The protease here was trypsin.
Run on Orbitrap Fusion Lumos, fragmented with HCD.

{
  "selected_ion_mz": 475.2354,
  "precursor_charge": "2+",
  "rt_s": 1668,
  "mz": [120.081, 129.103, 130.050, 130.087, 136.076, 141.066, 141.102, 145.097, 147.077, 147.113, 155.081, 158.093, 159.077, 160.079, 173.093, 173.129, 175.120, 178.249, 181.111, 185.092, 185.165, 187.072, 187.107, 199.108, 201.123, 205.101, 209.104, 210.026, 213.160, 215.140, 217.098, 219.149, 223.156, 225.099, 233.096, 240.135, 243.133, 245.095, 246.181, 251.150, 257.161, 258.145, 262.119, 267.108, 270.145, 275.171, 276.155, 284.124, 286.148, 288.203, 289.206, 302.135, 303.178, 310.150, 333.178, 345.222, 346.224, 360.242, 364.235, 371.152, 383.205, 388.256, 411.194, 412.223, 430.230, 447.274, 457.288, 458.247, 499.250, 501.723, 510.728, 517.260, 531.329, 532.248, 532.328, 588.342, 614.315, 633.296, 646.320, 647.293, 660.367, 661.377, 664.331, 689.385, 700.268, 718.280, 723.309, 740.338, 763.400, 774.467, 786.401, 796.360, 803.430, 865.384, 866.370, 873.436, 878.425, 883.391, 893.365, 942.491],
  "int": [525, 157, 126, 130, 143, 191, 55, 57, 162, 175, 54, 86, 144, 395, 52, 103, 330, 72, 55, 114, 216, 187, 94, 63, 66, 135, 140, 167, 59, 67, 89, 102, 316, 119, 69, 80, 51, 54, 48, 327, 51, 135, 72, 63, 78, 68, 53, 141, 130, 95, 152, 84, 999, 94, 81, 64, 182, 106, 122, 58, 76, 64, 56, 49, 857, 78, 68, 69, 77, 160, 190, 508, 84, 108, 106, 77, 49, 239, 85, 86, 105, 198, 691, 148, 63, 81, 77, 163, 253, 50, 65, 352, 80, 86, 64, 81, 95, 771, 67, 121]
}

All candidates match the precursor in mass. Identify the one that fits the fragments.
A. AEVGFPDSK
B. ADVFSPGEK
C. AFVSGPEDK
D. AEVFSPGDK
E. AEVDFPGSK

ADVFSPGEK, listed as B. b and y ions matched: 2 for A, 9 for B, 2 for C, 2 for D and 2 for E.

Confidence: 99%
Interpreted peaks: 147.113 (y1), 276.155 (y2), 333.178 (y3), 430.230 (y4), 517.260 (y5), 664.331 (y6), 763.400 (y7), 878.425 (y8), 187.072 (b2), 129.103 (y1-H2O), 130.087 (y1-NH3), 412.223 (y4-H2O), 499.250 (y5-H2O), 646.320 (y6-H2O), 159.077 (a2), 258.145 (a3), 284.124 (PGE internal), 120.081 (imm F)